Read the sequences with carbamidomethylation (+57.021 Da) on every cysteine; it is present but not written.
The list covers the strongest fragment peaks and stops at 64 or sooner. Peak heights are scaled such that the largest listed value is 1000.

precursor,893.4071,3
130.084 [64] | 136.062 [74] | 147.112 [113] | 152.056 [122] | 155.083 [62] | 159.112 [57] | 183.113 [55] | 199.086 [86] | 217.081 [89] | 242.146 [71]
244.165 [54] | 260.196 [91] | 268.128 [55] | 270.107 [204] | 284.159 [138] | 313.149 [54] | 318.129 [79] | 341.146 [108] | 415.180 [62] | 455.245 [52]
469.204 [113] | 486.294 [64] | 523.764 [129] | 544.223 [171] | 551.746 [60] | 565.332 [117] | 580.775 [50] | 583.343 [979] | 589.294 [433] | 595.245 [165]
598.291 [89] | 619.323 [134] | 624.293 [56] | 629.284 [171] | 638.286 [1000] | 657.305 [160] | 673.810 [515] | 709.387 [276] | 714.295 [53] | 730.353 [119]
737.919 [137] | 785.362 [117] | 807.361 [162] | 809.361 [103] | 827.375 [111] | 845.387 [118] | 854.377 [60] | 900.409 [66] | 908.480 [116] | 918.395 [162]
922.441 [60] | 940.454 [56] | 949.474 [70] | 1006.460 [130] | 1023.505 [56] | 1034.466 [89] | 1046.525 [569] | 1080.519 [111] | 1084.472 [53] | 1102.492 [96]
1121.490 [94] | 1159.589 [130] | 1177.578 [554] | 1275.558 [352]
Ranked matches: {"ISTPSTEEIQSETPGDAQGS[Phospho]PPELK": "90%"}
Modifications: phosphorylation on S20; Matched intensity: 65%; Bond coverage: 9 of 24; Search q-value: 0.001; Precursor neutral mass: 2677.199 Da; Cleavage: one end was not made by the enzyme
Ion assignments:
mz,ion
638.286,y12²⁺
583.343,y5
1177.578,y12-H3PO4
589.294,y12-H3PO4²⁺
1275.558,y12
709.387,y7-H3PO4
270.107,int. PGD
544.223,int. PSTEE
629.284,y12-H2O²⁺
918.395,y8-NH3
807.361,y7
657.305,int. PSTEEI
284.159,b3-H2O
1006.460,y9
845.387,b8
565.332,y5-H2O
908.480,y9-H3PO4
147.112,y1
469.204,int. PGDAQ
1080.519,y11-H3PO4
827.375,b8-H2O
341.146,int. PGDA
1121.490,y10
260.196,y2
217.081,int. SE
318.129,int. STE
486.294,y4
130.084,y1-NH3
415.180,int. PSTE
155.083,int. PG
1023.505,y10-H3PO4
940.454,b9-H2O
183.113,b2-H2O

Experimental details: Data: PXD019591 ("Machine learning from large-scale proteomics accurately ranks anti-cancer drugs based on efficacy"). Source organism: Homo sapiens. Digestion of the proteins employed trypsin. Acquisition was done on Q Exactive Plus.